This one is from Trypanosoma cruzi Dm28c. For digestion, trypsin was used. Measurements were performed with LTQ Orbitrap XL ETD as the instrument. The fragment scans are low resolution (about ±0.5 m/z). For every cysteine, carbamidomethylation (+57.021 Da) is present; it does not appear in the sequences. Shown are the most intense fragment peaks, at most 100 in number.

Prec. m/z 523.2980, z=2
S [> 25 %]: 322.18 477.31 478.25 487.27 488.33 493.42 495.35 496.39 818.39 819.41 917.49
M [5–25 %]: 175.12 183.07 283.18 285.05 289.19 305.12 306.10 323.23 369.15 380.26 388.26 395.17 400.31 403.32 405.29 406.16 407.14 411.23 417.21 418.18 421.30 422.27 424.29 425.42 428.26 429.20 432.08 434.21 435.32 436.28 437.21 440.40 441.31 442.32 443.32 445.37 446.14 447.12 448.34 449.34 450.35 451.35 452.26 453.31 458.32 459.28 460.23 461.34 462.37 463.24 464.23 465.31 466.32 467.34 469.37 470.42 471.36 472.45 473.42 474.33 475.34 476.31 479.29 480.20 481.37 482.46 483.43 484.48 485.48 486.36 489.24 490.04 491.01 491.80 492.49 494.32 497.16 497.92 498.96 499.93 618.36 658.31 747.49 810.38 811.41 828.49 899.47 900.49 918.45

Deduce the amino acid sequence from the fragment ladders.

The precursor is at m/z 523.2980, its charge is 2+, and its neutral mass is 1044.581 Da.

y series (read from the C-terminus; start 19.018, water plus a proton):
y? 289.19: +270.17 = perhaps N + R (order unknown)
y? 388.26: +99.07 = V
y? 618.36: +230.10 = perhaps D + D, or E + T, or M + V (order unknown)
y? 747.49: +129.13 = E
y? 818.39: +70.90 = A
y? 917.49: +99.10 = V
From the end of the y ladder to the whole peptide (MH+): 128.10 = K/Q

b-ion series, N-terminus onward, starting at 1.007 (a proton):
b? 428.26: +427.25 = a gap, left open
b? 658.31: +230.05 = perhaps D + D, or E + T, or M + V (order unknown)
b? 828.49: +170.18 = perhaps A + V, or G + L/I (order unknown)
b? 899.47: +70.98 = A
Last b ion to MH+ minus water: 128.11 = K/Q

From b 828.49, y 289.19 and the neutral mass: 71.08 = A

So far the sequence reads (K/Q)VAE{230.05}VAA(K/Q), with masses in place of the unread parts.

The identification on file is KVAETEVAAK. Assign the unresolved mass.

TE weighs 230.090, for the gap of 230.05.
The whole peptide comes to 1044.582 Da, against 1044.581 measured.

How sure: very strong
Explained peaks:
289.19  y3
388.26  y4
400.31  a4
411.23  b4-17
428.26  b4
459.28  y9(2+)
618.36  y6
658.31  b6
747.49  y7
810.38  b8-18
811.41  b8-17
818.39  y8
819.41  y8 M+1
828.49  b8
899.47  b9
917.49  y9
918.45  y9 M+1